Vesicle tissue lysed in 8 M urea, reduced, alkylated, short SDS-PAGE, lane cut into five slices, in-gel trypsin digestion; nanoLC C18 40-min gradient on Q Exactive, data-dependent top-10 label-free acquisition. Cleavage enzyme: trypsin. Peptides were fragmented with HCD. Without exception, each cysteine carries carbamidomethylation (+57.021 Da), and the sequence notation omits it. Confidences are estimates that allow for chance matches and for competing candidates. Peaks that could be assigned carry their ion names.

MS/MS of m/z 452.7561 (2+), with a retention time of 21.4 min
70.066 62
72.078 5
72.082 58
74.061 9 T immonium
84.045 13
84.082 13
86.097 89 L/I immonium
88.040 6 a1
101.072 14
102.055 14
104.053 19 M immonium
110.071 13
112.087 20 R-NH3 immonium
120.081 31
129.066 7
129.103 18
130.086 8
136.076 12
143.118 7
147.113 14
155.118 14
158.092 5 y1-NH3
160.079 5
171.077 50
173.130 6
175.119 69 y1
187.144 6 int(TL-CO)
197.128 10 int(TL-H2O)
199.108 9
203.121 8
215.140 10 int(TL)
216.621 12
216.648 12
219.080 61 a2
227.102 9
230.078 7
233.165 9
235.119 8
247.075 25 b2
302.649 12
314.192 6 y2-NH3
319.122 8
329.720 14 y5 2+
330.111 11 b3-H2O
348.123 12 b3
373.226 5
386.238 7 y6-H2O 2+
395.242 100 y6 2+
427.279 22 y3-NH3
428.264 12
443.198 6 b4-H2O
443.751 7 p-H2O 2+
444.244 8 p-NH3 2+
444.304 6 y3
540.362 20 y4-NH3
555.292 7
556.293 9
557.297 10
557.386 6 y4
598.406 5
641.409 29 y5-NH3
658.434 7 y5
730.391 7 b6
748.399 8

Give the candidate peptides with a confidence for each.
DMTLLRR
Estimated confidence: 99%
Close rivals: none close

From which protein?
Expressed conserved protein (EmuJ_000412500, A0A068Y422), residues 73 to 79.

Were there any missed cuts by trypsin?
1, located after R6.

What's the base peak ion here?
The signal at m/z 395.242 is annotated y6 2+: the last 6 residues (MTLLRR), charge 2+.

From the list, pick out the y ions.
y1, y3, y4, y5 and y6.